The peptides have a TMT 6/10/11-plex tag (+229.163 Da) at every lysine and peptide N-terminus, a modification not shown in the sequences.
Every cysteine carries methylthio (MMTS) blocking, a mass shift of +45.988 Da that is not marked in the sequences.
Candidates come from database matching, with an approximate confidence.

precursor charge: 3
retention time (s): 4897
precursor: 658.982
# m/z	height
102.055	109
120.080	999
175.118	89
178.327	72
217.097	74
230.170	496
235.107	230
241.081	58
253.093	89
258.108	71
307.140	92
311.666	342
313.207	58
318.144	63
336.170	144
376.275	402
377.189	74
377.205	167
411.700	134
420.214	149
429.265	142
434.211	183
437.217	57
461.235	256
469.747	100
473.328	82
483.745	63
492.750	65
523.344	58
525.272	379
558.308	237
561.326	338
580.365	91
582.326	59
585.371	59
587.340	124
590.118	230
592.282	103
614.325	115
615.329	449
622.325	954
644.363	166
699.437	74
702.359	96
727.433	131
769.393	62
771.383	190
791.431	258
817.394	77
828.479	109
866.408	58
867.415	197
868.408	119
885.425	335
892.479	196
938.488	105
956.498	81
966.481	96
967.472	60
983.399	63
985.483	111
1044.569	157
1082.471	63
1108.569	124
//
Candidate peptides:
1. M[Oxidation]PLGFTFS[Phospho]FPCK | secure
Monoisotopic mass: 1973.9260 Da
Matched intensity: 48%
Species: Mus musculus
Explained peaks:
imm(F) 120.080
tag ion 230.170
y3²⁺ 311.666
y1 376.275
b1 377.205
b3-CH4SO 523.344
y2 525.272
b4-CH4SO 580.365
b3 587.340
y3 622.325
b4 644.363
y10-H3PO4²⁺ 702.359
b5-CH4SO 727.433
y4 769.393
b5 791.431
b6-CH4SO 828.479
b6 892.479
y6-H3PO4 985.483
b8-H3PO4 1108.569

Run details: Sample: Mus musculus. Conditions of this sample: strain: C57BL/6J; material: quadriceps muscle; extract: TiO2 phosphopeptide enrichment (acetyl-lysine flow-through); sex: female; mixed groups: young, aged, aged + Corylin, pooled reference. enzyme=trypsin. Source instrument: Orbitrap Fusion Lumos.